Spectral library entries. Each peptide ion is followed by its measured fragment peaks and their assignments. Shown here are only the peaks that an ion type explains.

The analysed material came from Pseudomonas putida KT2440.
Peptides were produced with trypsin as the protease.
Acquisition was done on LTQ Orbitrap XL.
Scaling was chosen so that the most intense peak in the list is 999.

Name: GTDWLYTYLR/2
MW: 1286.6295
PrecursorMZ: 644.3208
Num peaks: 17
131.081 67 a2
136.075 46 Imm-Y
141.066 147 b2-H2O
159.077 47 b2
159.091 545 Imm-W
175.119 200 y1
256.092 180 b3-H2O
274.118 110 int(DW-CO)
302.113 155 int(DW)
432.186 93 a4
451.266 67 y3
460.183 41 b4
552.312 274 y4
715.375 999 y5
828.461 592 y6
1014.533 146 y7
1129.552 79 y8
Estimated confidence: 99%

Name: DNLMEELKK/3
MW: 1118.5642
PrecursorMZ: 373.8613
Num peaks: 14
84.081 285 Imm-K-NH3
86.097 999 Imm-L/I
88.039 593 a1
104.053 283 Imm-M
129.102 549 y1-H2O
130.086 122 y1-NH3
147.112 382 y1
213.049 33 b2-NH3
230.076 244 b2
314.685 746 y5-H2O++
323.690 75 y5++
389.211 248 y6++
517.330 72 y4
646.373 350 y5
Estimated confidence: 99%

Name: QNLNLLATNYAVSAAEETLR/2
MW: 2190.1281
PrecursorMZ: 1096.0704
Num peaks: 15
175.118 121 y1
228.134 49 int(NL)
243.110 119 b2
453.204 208 b4-NH3
566.293 635 b5-NH3
876.438 333 y8
975.511 125 y9
1046.553 232 y10
1087.069 165 prec-H2O++
1209.620 204 y11
1323.652 243 y12
1424.705 668 y13
1495.739 999 y14
1608.813 577 y15
1835.916 118 y17
Estimated confidence: 99%